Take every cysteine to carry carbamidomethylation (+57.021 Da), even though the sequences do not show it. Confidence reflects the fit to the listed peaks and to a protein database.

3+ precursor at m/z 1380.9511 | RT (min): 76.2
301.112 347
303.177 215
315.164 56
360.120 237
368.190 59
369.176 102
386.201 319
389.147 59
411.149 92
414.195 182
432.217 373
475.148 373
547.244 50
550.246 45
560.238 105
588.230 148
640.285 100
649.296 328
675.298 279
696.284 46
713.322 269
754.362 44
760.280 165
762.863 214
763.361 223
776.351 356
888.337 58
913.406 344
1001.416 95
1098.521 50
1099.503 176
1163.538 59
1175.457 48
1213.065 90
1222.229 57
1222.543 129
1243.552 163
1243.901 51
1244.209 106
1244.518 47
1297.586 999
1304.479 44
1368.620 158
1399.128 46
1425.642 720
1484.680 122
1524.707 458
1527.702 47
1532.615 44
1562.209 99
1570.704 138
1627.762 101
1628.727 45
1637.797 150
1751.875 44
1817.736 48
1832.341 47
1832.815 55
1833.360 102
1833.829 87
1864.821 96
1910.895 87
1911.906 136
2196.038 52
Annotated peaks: 303.177: y2, 432.217: y3, 547.244: y4, 675.298: y6, 776.351: y7, 913.406: y8, 550.246: y9^2+, 1297.586: y11, 649.296: y11^2+, 1368.620: y12, 1425.642: y13, 713.322: y13^2+, 1524.707: y14, 762.863: y14^2+, 1637.797: y15, 1910.895: y17, 2196.038: y20, 1098.521: y20^2+, 1484.680: y27^2+, 1570.704: y29^2+, 301.112: b4, 414.195: b5, 888.337: b9, 1001.416: b10, 640.285: y11-18^2+, 386.201: a5, 360.120: internal PM[Oxidation]D, 389.147: internal LDC, 475.148: internal PM[Oxidation]DD, 588.230: internal PM[Oxidation]DDI, 763.361: y14^2+ M+1, 1911.906: y17 M+1
Sequence: AGGDLPM[Oxidation]DDIGDATNEEVEGLDCLIVGAPTWHTGADEQR - 99%
Modified residues: oxidation on M7
Monoisotopic mass: 4139.8324 Da
Precursor error: -0.2 ppm
Explained intensity: 75%
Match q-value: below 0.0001
Protein: Flavodoxin-like domain-containing protein (PTTT1_LOCUS35102, A0A8J9X989)
Position in protein: 60-98
Protein's organism: Phaeodactylum tricornutum
Residues whose order the peaks leave open: A1-D4, P6-D9, G11-D12, A13-E19, G20-D22, C23-L24, P29-T30, G34-A35, Q38-R39

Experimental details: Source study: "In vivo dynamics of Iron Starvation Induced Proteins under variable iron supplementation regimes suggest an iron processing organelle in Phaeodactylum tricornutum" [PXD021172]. Organism: Phaeodactylum tricornutum. The sample: material: cells. The digest was prepared with trypsin. Mass spectrometer used: Q Exactive Plus.